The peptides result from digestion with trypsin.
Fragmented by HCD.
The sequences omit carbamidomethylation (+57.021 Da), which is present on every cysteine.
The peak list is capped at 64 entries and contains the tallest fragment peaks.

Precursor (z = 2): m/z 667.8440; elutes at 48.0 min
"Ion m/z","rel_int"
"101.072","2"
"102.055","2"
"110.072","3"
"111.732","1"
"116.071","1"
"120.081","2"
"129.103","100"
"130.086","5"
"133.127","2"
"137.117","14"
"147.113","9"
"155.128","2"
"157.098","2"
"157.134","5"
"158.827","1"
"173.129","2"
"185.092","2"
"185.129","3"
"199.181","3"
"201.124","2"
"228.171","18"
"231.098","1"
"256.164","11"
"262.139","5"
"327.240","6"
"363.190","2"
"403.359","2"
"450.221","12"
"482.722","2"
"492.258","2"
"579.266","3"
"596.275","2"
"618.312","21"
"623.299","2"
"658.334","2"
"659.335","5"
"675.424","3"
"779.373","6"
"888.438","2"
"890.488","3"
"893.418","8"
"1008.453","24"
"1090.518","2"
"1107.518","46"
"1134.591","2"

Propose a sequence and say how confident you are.
  VKVDNISESTDK - 0.99

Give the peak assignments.
102.055 immonium E | 129.103 y1-H2O | 130.086 y1-NH3 | 147.113 y1 | 173.129 internal IS-CO | 201.124 internal IS | 228.171 b2 | 262.139 y2 | 327.240 b3 | 363.190 y3 | 450.221 y4 | 579.266 y5 | 618.312 y11++ | 659.335 prec-NH3++ | 779.373 y7 | 893.418 y8 | 1008.453 y9 | 1107.518 y10

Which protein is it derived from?
PHD finger protein 3 (PHF3, Q92576), residues 1525 to 1536.

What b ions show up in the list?
b2 and b3.